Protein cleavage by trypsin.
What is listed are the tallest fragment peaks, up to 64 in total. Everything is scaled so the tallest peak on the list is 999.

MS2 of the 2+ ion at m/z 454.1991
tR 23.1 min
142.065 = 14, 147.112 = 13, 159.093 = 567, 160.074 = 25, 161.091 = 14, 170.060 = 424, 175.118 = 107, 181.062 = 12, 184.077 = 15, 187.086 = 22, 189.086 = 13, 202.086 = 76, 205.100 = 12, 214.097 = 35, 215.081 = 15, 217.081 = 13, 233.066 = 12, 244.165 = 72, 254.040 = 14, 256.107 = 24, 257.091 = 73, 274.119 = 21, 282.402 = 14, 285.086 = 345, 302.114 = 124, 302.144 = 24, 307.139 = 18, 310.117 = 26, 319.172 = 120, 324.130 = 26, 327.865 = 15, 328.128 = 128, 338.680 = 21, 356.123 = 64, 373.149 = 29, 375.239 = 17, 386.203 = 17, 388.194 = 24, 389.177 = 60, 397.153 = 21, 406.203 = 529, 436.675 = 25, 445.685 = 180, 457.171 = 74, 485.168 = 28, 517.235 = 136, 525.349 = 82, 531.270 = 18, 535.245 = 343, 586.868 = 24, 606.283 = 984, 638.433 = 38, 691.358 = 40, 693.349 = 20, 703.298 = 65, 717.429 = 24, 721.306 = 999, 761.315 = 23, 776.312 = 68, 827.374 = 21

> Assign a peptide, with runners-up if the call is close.
WDAESGSR
ID confidence: 99%

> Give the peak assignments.
- 175.118: y1
- 319.172: y3
- 406.203: y4
- 535.245: y5
- 606.283: y6
- 721.306: y7
- 302.114: b2
- 373.149: b3
- 302.144: y3-NH3
- 388.194: y4-H2O
- 389.177: y4-NH3
- 517.235: y5-H2O
- 703.298: y7-H2O
- 274.119: a2
- 445.685: parent-NH3^2+
- 189.086: ES-CO internal
- 217.081: ES internal
- 159.093: imm(W)

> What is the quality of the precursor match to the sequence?
Using the theoretical m/z of 454.1989, one obtains an error of +0.5 ppm.

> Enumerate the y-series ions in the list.
y1, y3, y4, y5, y6 and y7.

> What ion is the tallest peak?
The ion observed at m/z 721.306 is y7. It represents the last 7 residues (DAESGSR), charge 1+.

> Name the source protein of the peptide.
P-loop containing nucleoside triphosphate hydrolases superfamily protein (MQB2.8, F4K7T1), residues 520 to 527; it is shared, with other genes numbering 2.